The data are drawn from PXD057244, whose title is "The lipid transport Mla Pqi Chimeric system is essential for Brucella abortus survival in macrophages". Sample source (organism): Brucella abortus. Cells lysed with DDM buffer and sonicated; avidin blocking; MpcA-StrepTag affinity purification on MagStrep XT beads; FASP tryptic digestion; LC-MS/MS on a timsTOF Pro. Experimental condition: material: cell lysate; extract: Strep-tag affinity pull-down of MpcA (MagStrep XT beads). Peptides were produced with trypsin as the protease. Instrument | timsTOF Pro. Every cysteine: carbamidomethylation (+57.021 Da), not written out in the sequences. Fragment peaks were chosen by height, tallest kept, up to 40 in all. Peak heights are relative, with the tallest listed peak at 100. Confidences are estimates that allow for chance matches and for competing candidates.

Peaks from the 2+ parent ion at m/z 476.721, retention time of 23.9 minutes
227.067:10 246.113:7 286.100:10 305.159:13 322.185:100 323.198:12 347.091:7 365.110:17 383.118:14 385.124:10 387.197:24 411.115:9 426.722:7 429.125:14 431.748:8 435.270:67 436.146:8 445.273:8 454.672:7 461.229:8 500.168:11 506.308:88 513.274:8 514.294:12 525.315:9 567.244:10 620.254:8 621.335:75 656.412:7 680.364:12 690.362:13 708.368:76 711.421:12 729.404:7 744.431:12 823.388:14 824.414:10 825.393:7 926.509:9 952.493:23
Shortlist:
#1 EDSDALFR [0.99]
Modified residues: none
Molecular formula: C40H61N11O16
Matched intensity: 60%
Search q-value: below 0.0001
Protein's organism: Brucella abortus
Precursor neutral mass: 951.427 Da
Order not fixed by the main ion series: F7-R8
Marked peaks:
227.067 10 b2-H2O
246.113 7 ?
286.100 10 ?
305.159 13 y2-NH3
322.185 100 y2
323.198 12 ?
347.091 7 ?
365.110 17 ?
383.118 14 ?
385.124 10 ?
387.197 24 ?
411.115 9 ?
426.722 7 ?
429.125 14 b4-H2O
431.748 8 ?
435.270 67 y3
436.146 8 ?
445.273 8 ?
454.672 7 ?
461.229 8 ?
500.168 11 ?
506.308 88 y4
513.274 8 ?
514.294 12 ?
525.315 9 ?
567.244 10 ?
620.254 8 ?
621.335 75 y5
656.412 7 ?
680.364 12 ?
690.362 13 y6-H2O
708.368 76 y6
711.421 12 ?
729.404 7 ?
744.431 12 ?
823.388 14 y7
824.414 10 ?
825.393 7 ?
926.509 9 ?
952.493 23 ?